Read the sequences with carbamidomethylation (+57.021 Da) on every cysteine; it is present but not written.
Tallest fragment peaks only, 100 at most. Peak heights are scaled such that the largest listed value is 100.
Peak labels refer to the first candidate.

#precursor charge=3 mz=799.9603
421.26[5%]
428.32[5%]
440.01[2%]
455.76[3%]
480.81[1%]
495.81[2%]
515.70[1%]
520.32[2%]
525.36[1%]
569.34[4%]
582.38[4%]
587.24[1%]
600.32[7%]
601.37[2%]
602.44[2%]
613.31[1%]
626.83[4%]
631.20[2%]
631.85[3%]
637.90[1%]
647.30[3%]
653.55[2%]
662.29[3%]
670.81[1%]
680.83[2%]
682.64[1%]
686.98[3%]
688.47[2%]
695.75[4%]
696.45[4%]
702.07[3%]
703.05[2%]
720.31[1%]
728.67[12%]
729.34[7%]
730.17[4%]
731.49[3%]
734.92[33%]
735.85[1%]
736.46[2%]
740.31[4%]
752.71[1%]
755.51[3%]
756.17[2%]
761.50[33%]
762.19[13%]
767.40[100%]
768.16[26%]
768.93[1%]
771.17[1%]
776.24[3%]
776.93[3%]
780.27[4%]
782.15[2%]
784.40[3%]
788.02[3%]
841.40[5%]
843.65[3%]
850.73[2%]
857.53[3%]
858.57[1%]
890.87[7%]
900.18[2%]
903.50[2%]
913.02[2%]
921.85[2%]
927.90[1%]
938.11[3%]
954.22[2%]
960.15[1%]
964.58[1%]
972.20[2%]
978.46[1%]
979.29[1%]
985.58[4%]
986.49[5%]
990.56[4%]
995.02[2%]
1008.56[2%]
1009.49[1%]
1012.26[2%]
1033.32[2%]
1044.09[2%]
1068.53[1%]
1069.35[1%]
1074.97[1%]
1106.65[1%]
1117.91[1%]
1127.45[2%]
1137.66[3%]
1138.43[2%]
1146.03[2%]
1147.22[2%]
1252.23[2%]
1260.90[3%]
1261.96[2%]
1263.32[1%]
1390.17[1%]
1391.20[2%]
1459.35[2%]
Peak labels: 428.32 y4; 455.76 y10-H3PO4^2+; 520.32 y11-H3PO4^2+; 569.34 y11^2+; 600.32 y6; 601.37 y6 isotope; 626.83 y12^2+; 662.29 y13^2+; 695.75 b12^2+; 734.92 y15-H3PO4^2+; 767.40 precursor-H3PO4^3+; 841.40 y9; 857.53 y16^2+; 972.20 b19-H3PO4^2+; 1127.45 y20^2+; 1137.66 y11; 1459.35 b13-H3PO4
Top candidate: SGS[Phospho]EDEM[Oxidation]KDADES[Phospho]PGSGDAPLK - likely or S[Phospho]GSEDEM[Oxidation]KDADES[Phospho]PGSGDAPLK - unlikely
Taxon: Mus musculus

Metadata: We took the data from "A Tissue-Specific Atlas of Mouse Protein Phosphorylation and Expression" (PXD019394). Material from Mus musculus was analysed. Conditions of this sample: run type: fraction series; material: testis; extract: phosphopeptides, SCX-IMAC enrichment; fraction: 5. Protein digestion was performed with trypsin. Fragment spectra were generated by CID and measured on LTQ Orbitrap. Fragments were measured at unit resolution, so match them within 0.5 m/z.